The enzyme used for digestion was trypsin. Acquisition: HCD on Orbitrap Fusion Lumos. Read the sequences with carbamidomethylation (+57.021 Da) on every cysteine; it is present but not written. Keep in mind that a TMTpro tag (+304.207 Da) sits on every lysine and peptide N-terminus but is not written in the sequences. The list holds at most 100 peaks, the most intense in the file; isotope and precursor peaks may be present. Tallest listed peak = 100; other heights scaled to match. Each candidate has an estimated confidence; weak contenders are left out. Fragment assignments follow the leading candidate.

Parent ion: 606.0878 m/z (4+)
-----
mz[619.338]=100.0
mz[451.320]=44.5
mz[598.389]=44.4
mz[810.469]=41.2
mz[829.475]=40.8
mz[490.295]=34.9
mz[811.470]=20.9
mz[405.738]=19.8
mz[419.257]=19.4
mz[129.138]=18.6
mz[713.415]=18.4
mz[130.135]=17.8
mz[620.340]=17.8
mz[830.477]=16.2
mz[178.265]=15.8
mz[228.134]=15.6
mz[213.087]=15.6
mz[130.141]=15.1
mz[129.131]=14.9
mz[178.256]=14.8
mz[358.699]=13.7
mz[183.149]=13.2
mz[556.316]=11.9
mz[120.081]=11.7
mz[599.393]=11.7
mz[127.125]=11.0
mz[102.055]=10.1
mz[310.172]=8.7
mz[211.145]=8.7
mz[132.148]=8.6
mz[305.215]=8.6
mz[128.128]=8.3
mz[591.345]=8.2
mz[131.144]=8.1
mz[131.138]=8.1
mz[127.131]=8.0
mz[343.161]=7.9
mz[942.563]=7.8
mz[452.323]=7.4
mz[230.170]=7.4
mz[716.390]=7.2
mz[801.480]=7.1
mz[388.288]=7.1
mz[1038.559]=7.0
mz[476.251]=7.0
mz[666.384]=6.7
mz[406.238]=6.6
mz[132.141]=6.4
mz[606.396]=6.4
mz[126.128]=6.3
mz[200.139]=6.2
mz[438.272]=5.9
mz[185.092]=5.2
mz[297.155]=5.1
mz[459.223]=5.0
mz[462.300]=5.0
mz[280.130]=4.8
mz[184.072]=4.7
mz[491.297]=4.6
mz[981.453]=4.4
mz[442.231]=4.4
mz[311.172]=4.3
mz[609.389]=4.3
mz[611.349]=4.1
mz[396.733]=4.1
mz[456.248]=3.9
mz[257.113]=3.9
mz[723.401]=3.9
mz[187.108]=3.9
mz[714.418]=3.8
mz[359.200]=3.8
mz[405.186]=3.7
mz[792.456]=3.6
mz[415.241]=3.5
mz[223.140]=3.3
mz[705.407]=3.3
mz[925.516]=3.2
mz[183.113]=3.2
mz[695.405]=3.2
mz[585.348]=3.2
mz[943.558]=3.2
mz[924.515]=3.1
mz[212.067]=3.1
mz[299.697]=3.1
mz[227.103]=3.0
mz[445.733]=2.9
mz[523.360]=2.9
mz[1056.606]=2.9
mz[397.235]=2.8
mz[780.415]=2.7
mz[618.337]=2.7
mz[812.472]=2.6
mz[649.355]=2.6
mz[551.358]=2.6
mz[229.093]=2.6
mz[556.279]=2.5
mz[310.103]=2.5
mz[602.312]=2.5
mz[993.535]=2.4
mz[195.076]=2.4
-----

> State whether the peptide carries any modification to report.
Nope.

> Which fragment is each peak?
y1: 451.320
y2: 598.389
y2++: 299.697
y3: 713.415
y4: 810.469
y4++: 405.738
y5: 924.515
y6: 1038.559
b1: 419.257
b2: 490.295
b3: 619.338
b4: 716.390
b5: 829.475
b6: 942.563
b7: 1056.606
y3-H2O: 695.405
y4-H2O: 792.456
y4-H2O++: 396.733
y15-NH3++: 993.535
b3-NH3: 602.312
a2: 462.300
a3: 591.345
a5: 801.480
int(PL-CO): 183.149
int(PD-CO): 185.092
int(IN-CO): 200.139
int(PL): 211.145
int(PD): 213.087
int(EP): 227.103
int(IN): 228.134
int(NN): 229.093
int(NLD): 343.161
int(PLIN): 438.272
int(NLDV): 442.231
int(INLD): 456.248
int(PLINL): 551.358
int(PLINLD): 666.384
imm. E: 102.055
imm. F: 120.081
tag ion: 305.215
tag reporter: 126.128
tag reporter: 127.125
tag reporter: 127.131
tag reporter: 128.128
tag reporter: 129.131
tag reporter: 129.138
tag reporter: 130.135
tag reporter: 130.141
tag reporter: 131.138
tag reporter: 131.144
tag reporter: 132.141
tag reporter: 132.148
y4-H2O++ iso1: 397.235
y4++ iso1: 406.238
y1 iso1: 452.323
b2 iso1: 491.297
y2 iso1: 599.393
b3 iso1: 620.340
y3 iso1: 714.418
y4 iso1: 811.470
y4 iso2: 812.472
b5 iso1: 830.477
y5 iso1: 925.516
b6 iso1: 943.558

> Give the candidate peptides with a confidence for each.
#1 NAEPLINLDVNNPDFK [0.99]

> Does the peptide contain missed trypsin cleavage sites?
No.

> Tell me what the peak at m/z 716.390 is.
At m/z 716.390: b4, corresponding to the first 4 residues (NAEP), charge 1+.